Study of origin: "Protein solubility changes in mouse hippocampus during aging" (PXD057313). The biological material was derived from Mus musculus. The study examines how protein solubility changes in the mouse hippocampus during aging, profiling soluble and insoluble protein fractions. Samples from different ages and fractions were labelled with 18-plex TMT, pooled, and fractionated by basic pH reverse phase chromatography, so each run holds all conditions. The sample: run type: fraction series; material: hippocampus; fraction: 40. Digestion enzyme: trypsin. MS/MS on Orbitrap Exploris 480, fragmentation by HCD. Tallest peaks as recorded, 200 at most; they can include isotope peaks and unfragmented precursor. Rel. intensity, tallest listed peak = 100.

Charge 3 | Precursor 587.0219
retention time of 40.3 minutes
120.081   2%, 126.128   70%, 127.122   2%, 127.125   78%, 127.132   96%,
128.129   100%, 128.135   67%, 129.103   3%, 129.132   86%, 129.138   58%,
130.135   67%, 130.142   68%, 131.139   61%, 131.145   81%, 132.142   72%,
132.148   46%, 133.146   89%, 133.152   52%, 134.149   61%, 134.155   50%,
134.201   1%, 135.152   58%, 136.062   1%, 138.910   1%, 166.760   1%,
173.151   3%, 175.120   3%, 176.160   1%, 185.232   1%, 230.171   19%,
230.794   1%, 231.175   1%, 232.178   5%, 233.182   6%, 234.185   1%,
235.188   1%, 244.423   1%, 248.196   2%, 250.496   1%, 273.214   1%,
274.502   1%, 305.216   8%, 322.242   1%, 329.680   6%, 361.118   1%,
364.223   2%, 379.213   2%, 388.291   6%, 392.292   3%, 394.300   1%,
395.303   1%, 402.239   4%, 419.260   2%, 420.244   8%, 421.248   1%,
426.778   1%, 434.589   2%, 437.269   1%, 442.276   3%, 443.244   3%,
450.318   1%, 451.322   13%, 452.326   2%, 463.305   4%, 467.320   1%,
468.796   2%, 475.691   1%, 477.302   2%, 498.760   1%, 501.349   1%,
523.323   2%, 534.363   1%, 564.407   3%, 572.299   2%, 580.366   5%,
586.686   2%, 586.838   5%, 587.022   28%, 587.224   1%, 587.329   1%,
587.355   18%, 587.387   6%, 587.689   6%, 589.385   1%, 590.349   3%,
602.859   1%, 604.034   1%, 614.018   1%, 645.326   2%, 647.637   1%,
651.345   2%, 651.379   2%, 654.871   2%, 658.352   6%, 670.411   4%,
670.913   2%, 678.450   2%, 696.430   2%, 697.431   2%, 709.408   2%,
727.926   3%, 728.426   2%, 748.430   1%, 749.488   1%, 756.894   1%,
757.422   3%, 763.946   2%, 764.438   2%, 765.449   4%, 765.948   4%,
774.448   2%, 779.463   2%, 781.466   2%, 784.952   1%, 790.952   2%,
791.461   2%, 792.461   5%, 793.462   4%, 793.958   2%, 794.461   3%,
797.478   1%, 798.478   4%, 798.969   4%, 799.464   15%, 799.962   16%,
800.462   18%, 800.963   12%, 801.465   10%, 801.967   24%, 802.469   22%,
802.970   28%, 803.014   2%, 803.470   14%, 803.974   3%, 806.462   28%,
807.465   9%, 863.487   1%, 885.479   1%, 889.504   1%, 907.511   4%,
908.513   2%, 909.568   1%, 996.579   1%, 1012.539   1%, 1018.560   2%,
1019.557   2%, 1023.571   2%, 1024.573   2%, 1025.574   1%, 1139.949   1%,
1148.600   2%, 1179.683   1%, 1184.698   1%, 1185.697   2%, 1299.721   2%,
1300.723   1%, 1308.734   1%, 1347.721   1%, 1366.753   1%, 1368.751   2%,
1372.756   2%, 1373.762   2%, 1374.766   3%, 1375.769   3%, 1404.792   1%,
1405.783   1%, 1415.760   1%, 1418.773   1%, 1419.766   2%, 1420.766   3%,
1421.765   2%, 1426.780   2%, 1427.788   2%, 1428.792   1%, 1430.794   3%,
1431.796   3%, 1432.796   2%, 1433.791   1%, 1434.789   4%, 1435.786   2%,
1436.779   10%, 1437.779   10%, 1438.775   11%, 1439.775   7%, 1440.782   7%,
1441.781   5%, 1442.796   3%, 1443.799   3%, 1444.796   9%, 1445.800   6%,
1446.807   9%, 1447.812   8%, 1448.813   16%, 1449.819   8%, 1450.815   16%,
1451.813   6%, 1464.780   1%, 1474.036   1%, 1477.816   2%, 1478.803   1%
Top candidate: [TMTpro]-DK[TMTpro]TPEEK[TMTpro]
Match confidence: secure
Mods: a TMTpro tag on the N-terminus, a TMTpro tag on K2 and a TMTpro tag on K7; Formula: C59[13C]21H134N12[15N]6O24; Monoisotopic mass: 1758.0345 Da; Precursor error: +5.3 ppm; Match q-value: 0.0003; Taxon: Mus musculus; Precursor neutral mass: 1758.044 Da; Order not shown by the fragments: none
Peak identities: 451.322 = y1, 580.366 = y2, 709.408 = y3, 806.462 = y4, 907.511 = y5, 670.411 = y6^2, 420.244 = b1, 426.778 = b2^2, 477.302 = b3^2, 1179.683 = b5, 590.349 = b5^2, 1308.734 = b6, 654.871 = b6^2, 889.504 = y5-H2O, 587.022 = prec^3, 305.216 = tag ion, 126.128 = reporter, 127.122 = reporter, 127.125 = reporter, 127.132 = reporter, 128.129 = reporter, 128.135 = reporter, 129.132 = reporter, 129.138 = reporter, 130.135 = reporter, 130.142 = reporter, 131.139 = reporter, 131.145 = reporter, 132.142 = reporter, 132.148 = reporter, 133.146 = reporter, 133.152 = reporter, 134.149 = reporter, 134.155 = reporter, 135.152 = reporter, 421.248 = b1 isotope, 452.326 = y1 isotope, 587.355 = prec^3 isotope, 587.689 = prec^3 2nd isotope, 670.913 = y6^2 isotope, 807.465 = y4 isotope, 908.513 = y5 isotope